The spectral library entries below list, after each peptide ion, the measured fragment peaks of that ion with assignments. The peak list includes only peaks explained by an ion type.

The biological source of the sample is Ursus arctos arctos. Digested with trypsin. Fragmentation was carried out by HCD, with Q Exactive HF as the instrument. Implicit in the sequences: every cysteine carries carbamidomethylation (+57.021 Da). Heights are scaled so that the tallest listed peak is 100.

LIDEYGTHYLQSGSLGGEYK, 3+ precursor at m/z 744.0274
199.180|100 a2
227.178|18 b2
310.175|33 y2
496.237|10 y4
553.261|30 y5
719.851|16 y13++
880.421|13 y16++
897.432|37 y9
1002.453|35 y18++
1008.466|18 y10-NH3
1025.487|20 y10
1138.576|27 y11
1301.637|30 y12
Conf.: 99%

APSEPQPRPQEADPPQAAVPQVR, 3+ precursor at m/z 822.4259
169.098|9 b2
175.120|4 y1
185.092|4 internal-PS
195.113|3 internal-PP
198.124|2 internal-PQ-CO
226.119|13 internal-PQ
238.119|5 b3-H2O
256.129|7 b3
296.125|7 internal-PSE-H2O
297.159|3 internal-PQA
314.135|8 internal-PSE
323.173|6 internal-PQP
357.178|5 a4
367.162|10 b4-H2O
385.173|16 b4
394.211|4 internal-PPQA
465.247|3 internal-PPQAA
474.767|4 y9-NH3++
482.278|5 y4-NH3
483.281|18 y9++
499.301|26 y4
531.808|94 y10++
541.227|3 internal-PQEAD
564.317|4 internal-PPQAAV
598.369|8 y5
609.298|2 b11++
610.288|3 b6
669.406|18 y6
693.330|3 b13-H2O++
702.334|12 b13++
740.444|27 y7
750.861|2 b14++
799.392|2 b15++
851.478|6 y8-NH3
868.503|14 y8
928.496|9 y17++
965.555|43 y9
1041.051|48 y19++
1062.609|100 y10
1105.569|2 y20++
1149.095|14 y21++
1288.634|5 b12
1385.653|5 b13-H2O
1386.640|4 b13-NH3
1403.660|59 b13
Conf.: 99%

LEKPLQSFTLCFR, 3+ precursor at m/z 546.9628
120.082|68 Imm-F
133.043|5 Imm-C(cam)
158.093|6 y1-NH3
175.120|30 y1
183.150|18 internal-PL-CO
211.145|13 internal-PL
215.140|31 a2
243.135|17 b2
305.162|6 y2-NH3
322.188|12 y2
339.204|18 internal-PLQ
426.233|7 internal-PLQS
465.193|10 y3-NH3
482.212|42 y3
595.305|59 y4
626.322|5 y10-NH3++
690.372|5 y11-NH3++
696.355|100 y5
698.876|8 y11++
778.457|5 b7-H2O
796.466|9 b7
843.424|30 y6
912.441|11 y7-H2O
930.453|54 y7
1040.500|5 y8-H2O
1041.495|9 y8-NH3
1058.510|13 y8
1171.591|6 y9
1268.655|12 y10
Conf.: 99%

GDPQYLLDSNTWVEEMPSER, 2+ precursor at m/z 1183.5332
175.119|15 y1
198.124|9 internal-PQ-CO
226.119|94 internal-PQ
249.159|5 internal-YL-CO
270.109|9 b3
277.155|7 internal-YL
287.135|7 y2-NH3
380.156|4 b4-H2O
389.182|50 internal-PQY
398.167|14 b4
471.220|9 y4-NH3
488.247|95 y4
502.266|27 internal-PQYL
533.238|4 a5
544.202|5 b5-NH3
561.230|45 b5
615.352|12 internal-PQYLL
619.287|51 y5
657.288|8 b6-NH3
674.315|48 b6
730.382|15 internal-PQYLLD
748.330|28 y6
787.400|24 b7
877.373|55 y7
902.421|6 b8
976.442|41 y8
989.462|4 b9
1097.516|4 y18++
1162.521|38 y9
1263.570|29 y10
1360.584|5 y11-NH3
1377.612|28 y11
1446.642|10 y12-H2O
1447.637|11 y12-H2O 13C
1464.645|73 y12
1561.661|9 y13-H2O
1562.655|12 y13-NH3
1579.671|100 y13
1674.747|7 y14-H2O
1675.743|9 y14-NH3
1692.755|92 y14
1787.836|6 y15-H2O
1788.813|6 y15-NH3
1805.846|58 y15
1968.907|29 y16
Conf.: 99%

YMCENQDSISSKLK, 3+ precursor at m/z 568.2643
129.102|46 y1-H2O
130.086|9 y1-NH3
133.043|23 Imm-C(cam)
136.076|100 Imm-Y
147.113|17 y1
173.128|10 internal-SI-CO
201.123|4 internal-SI
216.135|11 internal-SK
226.083|7 internal-EN-H2O
242.186|5 y2-H2O
243.109|5 internal-NQ
244.092|4 internal-EN
260.197|20 y2
262.085|16 internal-CE-CO
264.083|4 internal-MC-CO
267.116|69 a2
290.080|22 internal-CE
292.078|11 internal-MC
295.110|13 b2
303.166|9 internal-SSK
358.136|5 internal-NQD
388.293|8 y3
404.123|14 internal-CEN
416.250|16 internal-ISSK
455.141|13 b3
475.324|19 y4
532.179|5 internal-CENQ
544.345|4 y5-H2O
560.300|4 y10++
562.355|69 y5
584.184|5 b4
675.441|17 y6
695.830|5 y12-H2O++
696.328|10 y12-NH3++
698.225|5 b5
704.841|20 y12++
762.472|33 y7
770.353|7 y13++
877.500|27 y8
988.535|8 y9-NH3
1005.557|6 y9
1102.574|6 y10-NH3
1119.599|21 y10
1231.618|4 y11-NH3
1248.639|8 y11
Conf.: 99%

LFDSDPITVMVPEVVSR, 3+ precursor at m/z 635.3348
173.129|10 internal-TV-CO
175.120|6 y1
183.150|6 internal-PI-CO
199.109|4 internal-PE-CO
201.124|6 internal-TV
211.144|4 internal-PI
227.103|8 internal-PE
233.165|11 a2
261.161|7 b2
326.173|9 internal-DPI
343.696|23 y6++
460.293|20 y4
578.242|7 b5
589.333|11 y5
669.357|8 y6-NH3
686.385|100 y6
785.459|19 y7
788.391|4 b7
871.429|12 b8-H2O
889.432|5 b8
916.489|18 y8
1015.572|5 y9
1116.617|7 y10
Conf.: 99%